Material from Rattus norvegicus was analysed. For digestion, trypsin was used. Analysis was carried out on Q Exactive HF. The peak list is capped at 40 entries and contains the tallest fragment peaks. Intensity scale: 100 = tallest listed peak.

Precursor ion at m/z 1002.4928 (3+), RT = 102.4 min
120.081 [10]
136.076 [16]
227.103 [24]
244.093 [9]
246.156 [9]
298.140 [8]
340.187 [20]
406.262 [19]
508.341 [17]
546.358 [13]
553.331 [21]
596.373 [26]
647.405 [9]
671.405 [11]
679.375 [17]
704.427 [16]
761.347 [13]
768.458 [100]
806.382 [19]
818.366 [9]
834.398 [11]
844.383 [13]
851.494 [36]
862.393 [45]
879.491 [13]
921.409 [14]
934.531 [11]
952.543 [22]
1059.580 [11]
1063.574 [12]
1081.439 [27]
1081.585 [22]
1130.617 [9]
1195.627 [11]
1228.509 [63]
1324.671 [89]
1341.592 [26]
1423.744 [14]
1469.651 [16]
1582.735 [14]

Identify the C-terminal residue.
Arginine, i.e. R.

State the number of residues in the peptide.
The peptide is 23 residues long.

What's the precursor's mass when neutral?
3004.457 Da, where the mass equals 3 times (m/z − 1.00728).

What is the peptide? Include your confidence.
* (+304.21)-LQTGFTENEVLQIFC(+57.02)DTC(+57.02)EAVAR: 0.99

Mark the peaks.
120.081 imm(F), 244.093 int EN, 246.156 y2, 546.358 b2, 647.405 b3, 704.427 b4, 806.382 y7, 851.494 b5, 921.409 y8, 934.531 b6-H2O, 952.543 b6, 1063.574 b7-H2O, 1081.439 y9, 1081.585 b7, 1195.627 b8, 1228.509 y10, 1324.671 b9, 1341.592 y11, 1423.744 b10, 1469.651 y12, 1582.735 y13

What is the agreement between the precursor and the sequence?
The calculated m/z is 1002.4938, so the error is -1.0 ppm.

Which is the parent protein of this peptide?
AP2-associated protein kinase 1 (Aak1, P0C1X8), residues 142 to 164.

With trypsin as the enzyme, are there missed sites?
There are none.